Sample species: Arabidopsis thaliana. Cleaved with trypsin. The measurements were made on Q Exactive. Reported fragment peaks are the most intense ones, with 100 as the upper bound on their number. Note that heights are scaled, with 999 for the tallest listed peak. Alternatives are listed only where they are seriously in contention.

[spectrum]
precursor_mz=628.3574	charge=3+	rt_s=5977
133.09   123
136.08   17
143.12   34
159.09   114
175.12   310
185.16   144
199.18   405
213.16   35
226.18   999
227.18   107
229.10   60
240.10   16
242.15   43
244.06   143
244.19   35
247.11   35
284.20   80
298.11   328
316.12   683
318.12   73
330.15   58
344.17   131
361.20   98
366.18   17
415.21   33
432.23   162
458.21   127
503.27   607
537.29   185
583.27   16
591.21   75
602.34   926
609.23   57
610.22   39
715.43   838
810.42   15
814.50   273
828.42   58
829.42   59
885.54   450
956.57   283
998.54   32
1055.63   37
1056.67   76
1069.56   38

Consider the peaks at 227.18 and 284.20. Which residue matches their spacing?
A difference of 57.02 is observed; it matches glycine (G), residue mass 57.02.

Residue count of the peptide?
Number of residues: 18.

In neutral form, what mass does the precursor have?
Computed: 1882.050 Da. Method: (m/z − 1.00728) × 3.

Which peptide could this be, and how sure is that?
LIGSPMTQVAAVIVAAWR
Confidence: very high

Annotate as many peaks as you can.
602.34 = y5 | 715.43 = y6 | 503.27 = y4 | 885.54 = y8 | 199.18 = a2 | 175.12 = y1 | 956.57 = y9 | 814.50 = y7 | 432.23 = y3 | 185.16 = internal VI-CO | 344.17 = y2-NH3 | 458.21 = internal PMTQ | 159.09 = imm W | 227.18 = b2 | 361.20 = y2 | 284.20 = b3 | 229.10 = internal PM | 829.42 = b8 13C | 828.42 = b8 | 330.15 = internal PMT | 242.15 = internal VAA | 1069.56 = b11 | 1055.63 = y10 | 213.16 = internal VI | 415.21 = y3-NH3 | 998.54 = b10 | 810.42 = b8-H2O

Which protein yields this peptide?
Protein NRT1/ PTR FAMILY 6.3 (NPF6.3, Q05085), residues 247 to 264.

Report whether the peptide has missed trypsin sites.
There are none.

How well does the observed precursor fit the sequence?
Theory gives m/z 628.3572; the error is then +0.3 ppm.

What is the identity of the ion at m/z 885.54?
The ion y8 gives the peak at m/z 885.54; it corresponds to the last 8 residues (AVIVAAWR), charge 1+.